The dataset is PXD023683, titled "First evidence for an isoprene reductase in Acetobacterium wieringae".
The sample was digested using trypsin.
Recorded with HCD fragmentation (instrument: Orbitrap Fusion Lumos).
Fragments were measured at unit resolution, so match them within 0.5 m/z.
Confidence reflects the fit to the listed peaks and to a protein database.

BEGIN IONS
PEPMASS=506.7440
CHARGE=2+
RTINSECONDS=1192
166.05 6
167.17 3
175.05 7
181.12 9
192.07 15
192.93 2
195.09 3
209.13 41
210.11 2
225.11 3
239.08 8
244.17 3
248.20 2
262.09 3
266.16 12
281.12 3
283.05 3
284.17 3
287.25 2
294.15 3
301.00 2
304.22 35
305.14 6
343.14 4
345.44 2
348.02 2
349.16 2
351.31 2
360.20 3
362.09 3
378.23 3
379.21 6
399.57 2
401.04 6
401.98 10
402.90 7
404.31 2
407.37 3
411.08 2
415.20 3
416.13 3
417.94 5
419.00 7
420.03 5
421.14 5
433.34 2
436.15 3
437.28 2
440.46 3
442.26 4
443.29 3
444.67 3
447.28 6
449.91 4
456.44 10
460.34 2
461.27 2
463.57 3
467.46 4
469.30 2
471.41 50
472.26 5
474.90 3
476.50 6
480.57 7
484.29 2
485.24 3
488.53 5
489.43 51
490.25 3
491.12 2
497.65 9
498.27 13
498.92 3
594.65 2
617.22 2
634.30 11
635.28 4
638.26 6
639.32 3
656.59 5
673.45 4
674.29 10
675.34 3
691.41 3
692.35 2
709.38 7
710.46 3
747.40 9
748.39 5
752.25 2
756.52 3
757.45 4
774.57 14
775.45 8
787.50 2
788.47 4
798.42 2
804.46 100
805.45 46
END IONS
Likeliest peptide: AHGLQSDER
Posterior probability: 99%
Not ruled out: nothing close
Modified residues: none | Formula: C40H65N15O16 | Theoretical neutral mass: 1011.4734 Da | Error: +0.1 ppm | Intensity explained: 49% | Precursor neutral mass: 1011.473 Da | Order not fixed by the main ion series: Q5-D7, E8-R9
Interpreted peaks: 304.22 y2, 634.30 y5, 747.40 y6, 804.46 y7, 471.41 y8^2, 209.13 b2, 266.16 b3, 379.21 b4, 709.38 b7, 192.07 b2-NH3, 248.20 b3-H2O, 181.12 a2, 497.65 precursor-H2O^2, 635.28 y5 13C, 710.46 b7 13C, 748.39 y6 13C, 805.45 y7 13C